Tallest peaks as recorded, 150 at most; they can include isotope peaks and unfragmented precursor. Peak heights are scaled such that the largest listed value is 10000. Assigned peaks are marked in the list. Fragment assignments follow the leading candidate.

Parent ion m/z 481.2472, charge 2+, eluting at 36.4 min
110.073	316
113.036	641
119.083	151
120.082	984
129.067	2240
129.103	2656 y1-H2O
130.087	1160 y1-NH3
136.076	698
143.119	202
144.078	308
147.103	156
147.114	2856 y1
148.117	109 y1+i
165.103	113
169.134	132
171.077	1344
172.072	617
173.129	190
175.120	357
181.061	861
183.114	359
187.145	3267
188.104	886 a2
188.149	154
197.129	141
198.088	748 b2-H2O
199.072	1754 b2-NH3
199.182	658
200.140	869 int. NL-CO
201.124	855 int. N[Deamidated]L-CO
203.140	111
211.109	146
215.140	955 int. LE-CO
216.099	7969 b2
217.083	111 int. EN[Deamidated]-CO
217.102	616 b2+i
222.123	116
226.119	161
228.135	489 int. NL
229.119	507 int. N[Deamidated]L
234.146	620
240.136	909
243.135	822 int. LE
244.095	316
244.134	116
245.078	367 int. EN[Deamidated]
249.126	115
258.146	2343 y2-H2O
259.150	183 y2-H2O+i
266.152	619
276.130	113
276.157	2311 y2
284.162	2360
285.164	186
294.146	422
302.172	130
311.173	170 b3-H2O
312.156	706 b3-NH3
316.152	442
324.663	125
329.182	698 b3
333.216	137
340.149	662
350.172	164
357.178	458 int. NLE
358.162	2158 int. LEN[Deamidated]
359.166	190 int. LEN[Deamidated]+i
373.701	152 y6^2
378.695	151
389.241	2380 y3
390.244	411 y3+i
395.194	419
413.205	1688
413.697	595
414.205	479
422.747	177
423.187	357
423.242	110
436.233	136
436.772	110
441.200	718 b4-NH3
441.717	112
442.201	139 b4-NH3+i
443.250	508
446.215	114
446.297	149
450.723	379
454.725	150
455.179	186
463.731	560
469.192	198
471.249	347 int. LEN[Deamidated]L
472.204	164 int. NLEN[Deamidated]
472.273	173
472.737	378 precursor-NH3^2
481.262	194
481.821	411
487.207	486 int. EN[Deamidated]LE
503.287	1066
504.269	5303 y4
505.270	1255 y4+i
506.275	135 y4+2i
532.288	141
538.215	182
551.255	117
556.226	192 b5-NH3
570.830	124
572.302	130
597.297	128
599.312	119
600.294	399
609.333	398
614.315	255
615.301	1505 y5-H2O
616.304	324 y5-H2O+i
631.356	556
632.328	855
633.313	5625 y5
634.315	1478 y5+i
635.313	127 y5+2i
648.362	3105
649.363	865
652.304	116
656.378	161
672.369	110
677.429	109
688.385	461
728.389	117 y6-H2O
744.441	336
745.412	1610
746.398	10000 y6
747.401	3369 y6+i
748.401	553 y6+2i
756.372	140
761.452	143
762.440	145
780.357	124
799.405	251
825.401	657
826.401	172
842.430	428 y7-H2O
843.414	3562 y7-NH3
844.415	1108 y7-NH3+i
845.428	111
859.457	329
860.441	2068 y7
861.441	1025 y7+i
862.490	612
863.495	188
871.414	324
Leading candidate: TNLEN[Deamidated]LEK (prob. 99%)
PTMs: deamidation on N5 | Elemental formula: C40H68N10O17 | Intensity explained: 64% | Protein match: V-type proton ATPase subunit C 2 (ATP6V1C2, Q8NEY4) | Position in protein: 147-154

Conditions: Sample from Homo sapiens. Digestion was done with trypsin. Acquired with HCD fragmentation.